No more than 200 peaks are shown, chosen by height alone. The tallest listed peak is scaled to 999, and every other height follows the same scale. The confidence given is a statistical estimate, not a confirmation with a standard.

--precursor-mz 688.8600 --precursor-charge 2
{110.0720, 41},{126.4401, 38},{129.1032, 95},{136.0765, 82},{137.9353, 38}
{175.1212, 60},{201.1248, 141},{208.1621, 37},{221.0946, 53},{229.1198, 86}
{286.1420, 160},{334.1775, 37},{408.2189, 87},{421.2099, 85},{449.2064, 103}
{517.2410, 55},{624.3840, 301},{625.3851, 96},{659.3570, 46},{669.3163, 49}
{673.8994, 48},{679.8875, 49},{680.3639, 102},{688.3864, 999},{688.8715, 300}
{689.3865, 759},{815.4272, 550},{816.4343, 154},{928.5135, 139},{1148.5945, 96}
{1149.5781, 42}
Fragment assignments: 815.4272 y7, 408.2189 y7^2, 928.5135 y8 +L, 1148.5945 y10 +GY, 229.1198 b2 +DI, 286.1420 b3 +G, 449.2064 b4 +Y, 129.1032 y1-18, 201.1248 a2, 421.2099 a4, 221.0946 int GY, 334.1775 int IGY, 136.0765 immonium Y, 816.4343 y7 isotope
Candidate sequences:
#1 DIGYLPGEKEQK: probable
Formula: C61H97N15O21; Calculated monoisotopic mass: 1375.6983 Da; Matched intensity: 38%; Cleavages seen: 4 of 11; From protein: PIN domain protein (DEACI_1044, A0A8S0WWM7); Position in protein: 286-297; Measured neutral mass: 1375.705 Da; Residues the ladder does not order: D1-I2, P6-K12

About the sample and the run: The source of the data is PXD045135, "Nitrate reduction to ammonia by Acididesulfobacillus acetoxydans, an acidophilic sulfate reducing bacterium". The sample analysed here came from Acididesulfobacillus acetoxydans. Experimental condition: strain: DSM 29876; material: cells; medium: anoxic basal medium with glycerol and yeast extract; time: mid-exponential phase; treatment: sulfate as electron acceptor (20 mM sulfate). Peptides were produced with trypsin as the protease. Mass spectrometer: Orbitrap Exploris 480. Fragmentation method: HCD.